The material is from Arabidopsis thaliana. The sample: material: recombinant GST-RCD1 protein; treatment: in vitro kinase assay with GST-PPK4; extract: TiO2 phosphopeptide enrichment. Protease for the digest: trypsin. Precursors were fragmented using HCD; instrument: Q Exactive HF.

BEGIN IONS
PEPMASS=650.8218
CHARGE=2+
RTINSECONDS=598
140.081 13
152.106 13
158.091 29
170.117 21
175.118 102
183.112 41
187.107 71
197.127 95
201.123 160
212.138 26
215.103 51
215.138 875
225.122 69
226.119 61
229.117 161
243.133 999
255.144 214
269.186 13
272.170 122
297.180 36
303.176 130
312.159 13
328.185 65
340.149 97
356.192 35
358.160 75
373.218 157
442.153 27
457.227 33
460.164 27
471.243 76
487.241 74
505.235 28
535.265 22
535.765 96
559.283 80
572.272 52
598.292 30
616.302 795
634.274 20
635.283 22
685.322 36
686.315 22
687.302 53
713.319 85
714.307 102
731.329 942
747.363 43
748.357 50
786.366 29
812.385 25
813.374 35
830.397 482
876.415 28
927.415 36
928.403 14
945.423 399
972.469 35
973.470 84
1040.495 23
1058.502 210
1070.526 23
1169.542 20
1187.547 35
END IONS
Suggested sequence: LEIDVN(+0.98)GGETPR
Reliability: 99%
Formula: C54H89N15O22; Monoisotopic mass: 1299.6307 Da; Error: -1.2 ppm; Order not fixed by the main ion series: G8-E9
Ions assigned:
- 158.091: y1-NH3
- 175.118: y1
- 187.107: int(DV-CO)
- 201.123: int(ID-CO)
- 215.103: int(DV)
- 215.138: a2
- 225.122: b2-H2O
- 229.117: int(ID)
- 243.133: b2
- 255.144: y2-NH3
- 272.170: y2
- 328.185: int(IDV)
- 340.149: int(EID-H2O)
- 356.192: y3-NH3
- 358.160: int(EID)
- 373.218: y3
- 457.227: int(EIDV)
- 471.243: b4
- 559.283: y5
- 598.292: y6-H2O
- 616.302: y6
- 713.319: y7-H2O
- 714.307: y7-NH3
- 731.329: y7
- 812.385: y8-H2O
- 813.374: y8-NH3
- 830.397: y8
- 927.415: y9-H2O
- 928.403: y9-NH3
- 945.423: y9
- 1040.495: y10-H2O
- 1058.502: y10
- 1169.542: y11-H2O
- 1187.547: y11